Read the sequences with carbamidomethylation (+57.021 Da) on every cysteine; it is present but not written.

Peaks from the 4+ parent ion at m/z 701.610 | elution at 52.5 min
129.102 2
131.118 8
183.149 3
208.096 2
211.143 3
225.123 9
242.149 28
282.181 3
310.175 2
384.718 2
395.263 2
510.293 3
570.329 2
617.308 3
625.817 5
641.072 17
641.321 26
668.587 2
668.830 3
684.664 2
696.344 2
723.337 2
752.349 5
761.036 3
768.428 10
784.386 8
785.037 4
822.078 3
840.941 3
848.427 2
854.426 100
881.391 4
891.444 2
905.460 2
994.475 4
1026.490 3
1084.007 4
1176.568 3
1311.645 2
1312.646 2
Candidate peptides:
1) IQPLAIDGGSKDEIDQKLEGFMNQR via the M+1 peak (prob. 90%)
Formula: C120H196N34O41S | Calculated monoisotopic mass: 2801.4018 Da | Intensity explained: 80% | Cleavages seen: 9 of 24
Ions assigned: internal PL-CO = 183.149, internal PL = 211.143, b(2)-NH3 = 225.123, b(2) = 242.149, internal PLA = 282.181, internal PLAI = 395.263, internal PLAID = 510.293, y(10)-NH3^2 = 617.308, y(10)^2 = 625.817, y(23)^4 = 641.072, y(23)^4 13C = 641.321, y(18)^3 = 684.664, y(6) = 752.349, y(21)^3 = 784.386, y(22)^3 = 822.078, y(23)^3 = 854.426, y(7) = 881.391, y(8) = 994.475, y(18)^2 = 1026.490, y(19)^2 = 1084.007

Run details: The biological material was derived from Homo sapiens. Proteins were subjected to digestion with trypsin. Fragmentation type: HCD.